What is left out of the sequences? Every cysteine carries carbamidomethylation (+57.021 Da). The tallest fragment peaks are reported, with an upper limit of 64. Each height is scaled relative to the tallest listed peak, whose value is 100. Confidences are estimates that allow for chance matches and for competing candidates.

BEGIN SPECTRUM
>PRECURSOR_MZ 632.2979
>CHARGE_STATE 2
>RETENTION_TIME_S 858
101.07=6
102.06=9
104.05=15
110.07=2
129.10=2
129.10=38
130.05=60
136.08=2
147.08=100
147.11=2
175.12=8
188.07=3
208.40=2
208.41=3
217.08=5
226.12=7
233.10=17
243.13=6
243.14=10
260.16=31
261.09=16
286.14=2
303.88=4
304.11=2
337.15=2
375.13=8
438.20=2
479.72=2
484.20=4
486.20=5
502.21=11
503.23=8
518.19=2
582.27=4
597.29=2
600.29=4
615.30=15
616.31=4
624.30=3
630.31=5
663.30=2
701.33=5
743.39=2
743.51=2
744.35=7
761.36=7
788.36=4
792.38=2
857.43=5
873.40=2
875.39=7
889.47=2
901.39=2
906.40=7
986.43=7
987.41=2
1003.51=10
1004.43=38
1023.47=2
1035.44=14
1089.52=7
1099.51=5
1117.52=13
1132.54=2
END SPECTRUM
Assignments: 101.07 is immonium Q; 102.06 is immonium E; 104.05 is immonium M; 130.05 is y1-NH3; 147.08 is y1; 217.08 is internal SE; 233.10 is a2; 243.13 is y2-NH3; 243.14 is internal NK; 260.16 is y2; 261.09 is b2; 286.14 is internal PTS; 304.11 is internal SSE; 375.13 is b3; 438.20 is b8(2+); 486.20 is b4-NH3; 502.21 is internal PTSSE; 503.23 is b4; 582.27 is b5-H2O; 600.29 is b5; 615.30 is internal PTSSEL; 701.33 is b6; 744.35 is y7-NH3; 761.36 is y7; 788.36 is b7; 875.39 is b8; 889.47 is y8; 986.43 is b9-H2O; 987.41 is b9-NH3; 1003.51 is y9; 1004.43 is b9; 1089.52 is a10; 1099.51 is b10-H2O; 1117.52 is b10; 1132.54 is y10
Potential peptides:
  MENKPTSSELQ [99%]
PTMs: none
Calculated mass: 1262.5813 Da
Precursor mass error: -0.0 ppm
From protein: Peptidyl-glycine alpha-amidating monooxygenase (PAM, P19021)
Organism: Homo sapiens
Specificity: one end was not made by the enzyme

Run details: The sample was sourced from Homo sapiens. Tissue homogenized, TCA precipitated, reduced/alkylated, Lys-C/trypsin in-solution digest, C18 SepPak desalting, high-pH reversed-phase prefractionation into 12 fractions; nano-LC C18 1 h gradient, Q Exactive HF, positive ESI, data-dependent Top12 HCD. Sample conditions: material: right atrium biopsy; clinical group: mitral valve regurgitation; fraction: 6. Proteins were digested with trypsin. Spectra were acquired by HCD fragmentation.